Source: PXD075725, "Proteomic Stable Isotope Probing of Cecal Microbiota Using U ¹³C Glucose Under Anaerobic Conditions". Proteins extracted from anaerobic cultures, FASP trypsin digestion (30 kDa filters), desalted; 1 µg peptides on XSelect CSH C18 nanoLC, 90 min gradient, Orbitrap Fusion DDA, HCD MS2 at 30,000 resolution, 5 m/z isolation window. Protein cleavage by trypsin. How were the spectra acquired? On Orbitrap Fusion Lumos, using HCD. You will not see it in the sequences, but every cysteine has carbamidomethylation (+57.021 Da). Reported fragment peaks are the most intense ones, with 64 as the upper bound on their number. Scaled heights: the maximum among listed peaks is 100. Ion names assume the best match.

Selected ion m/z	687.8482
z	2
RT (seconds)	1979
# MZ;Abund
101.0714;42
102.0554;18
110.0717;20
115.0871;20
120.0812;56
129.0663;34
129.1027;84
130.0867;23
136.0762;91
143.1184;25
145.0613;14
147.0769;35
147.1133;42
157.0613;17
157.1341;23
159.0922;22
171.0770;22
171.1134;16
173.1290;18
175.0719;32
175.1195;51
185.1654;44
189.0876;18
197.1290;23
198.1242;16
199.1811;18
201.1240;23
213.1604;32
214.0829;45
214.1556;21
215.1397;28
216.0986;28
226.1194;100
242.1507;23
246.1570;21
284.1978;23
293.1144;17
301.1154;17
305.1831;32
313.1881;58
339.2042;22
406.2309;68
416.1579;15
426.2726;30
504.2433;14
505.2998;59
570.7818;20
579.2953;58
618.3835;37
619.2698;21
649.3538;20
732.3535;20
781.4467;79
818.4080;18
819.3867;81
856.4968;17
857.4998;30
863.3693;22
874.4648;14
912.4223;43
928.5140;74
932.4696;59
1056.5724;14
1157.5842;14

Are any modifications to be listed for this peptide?
None to report.

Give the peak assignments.
147.1133 (y1 +K), 305.1831 (y3 +GT), 406.2309 (y4 +T), 505.2998 (y5 +V), 618.3835 (y6 +I), 781.4467 (y7 +Y), 928.5140 (y8 +F), 1056.5724 (y9 +Q), 175.0719 (b2 +SS), 129.1027 (y1-H2O), 130.0867 (y1-NH3), 157.0613 (b2-H2O), 214.0829 (b3-H2O), 301.1154 (b4-H2O), 147.0769 (a2), 101.0714 (imm(Q)), 120.0812 (imm(F)), 136.0762 (imm(Y))

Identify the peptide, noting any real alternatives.
SSGSQFYIVTGTK
Estimated probability: 99%
Other contenders: none